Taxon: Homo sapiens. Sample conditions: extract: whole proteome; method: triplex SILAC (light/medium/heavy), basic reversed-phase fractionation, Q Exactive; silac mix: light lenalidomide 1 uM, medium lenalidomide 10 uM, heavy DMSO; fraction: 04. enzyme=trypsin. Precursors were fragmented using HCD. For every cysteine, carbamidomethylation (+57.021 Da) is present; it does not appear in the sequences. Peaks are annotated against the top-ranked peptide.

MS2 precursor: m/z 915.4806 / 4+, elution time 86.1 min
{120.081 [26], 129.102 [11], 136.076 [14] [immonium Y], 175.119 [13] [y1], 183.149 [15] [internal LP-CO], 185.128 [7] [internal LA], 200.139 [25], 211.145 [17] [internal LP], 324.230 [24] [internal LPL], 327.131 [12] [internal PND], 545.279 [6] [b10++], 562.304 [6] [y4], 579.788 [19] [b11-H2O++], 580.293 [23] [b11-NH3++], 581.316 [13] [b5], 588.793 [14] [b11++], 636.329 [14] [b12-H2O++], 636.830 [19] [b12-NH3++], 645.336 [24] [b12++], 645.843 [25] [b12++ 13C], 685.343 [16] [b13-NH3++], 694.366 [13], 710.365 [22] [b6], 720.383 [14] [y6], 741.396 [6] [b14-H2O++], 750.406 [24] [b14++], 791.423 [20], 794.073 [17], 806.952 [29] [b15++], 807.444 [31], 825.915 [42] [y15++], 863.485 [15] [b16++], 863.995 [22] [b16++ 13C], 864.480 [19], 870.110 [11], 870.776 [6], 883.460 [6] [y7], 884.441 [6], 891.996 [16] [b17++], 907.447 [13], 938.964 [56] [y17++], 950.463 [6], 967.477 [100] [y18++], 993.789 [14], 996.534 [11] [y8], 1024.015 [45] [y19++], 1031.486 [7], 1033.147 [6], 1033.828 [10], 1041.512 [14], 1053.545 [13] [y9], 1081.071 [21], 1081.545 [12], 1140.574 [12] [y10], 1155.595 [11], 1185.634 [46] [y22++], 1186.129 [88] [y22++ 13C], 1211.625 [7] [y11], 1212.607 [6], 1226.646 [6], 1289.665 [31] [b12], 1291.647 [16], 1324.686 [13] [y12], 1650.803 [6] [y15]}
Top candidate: KMHLAEPGPQSLPLLLGPEPNDLASGLYASVCKR [99%]
PTMs: only the fixed ones
Precursor mass error: -2.1 ppm
Protein match: Docking protein 3 (DOK3, Q7L591)
Location: 354-387
Species: Homo sapiens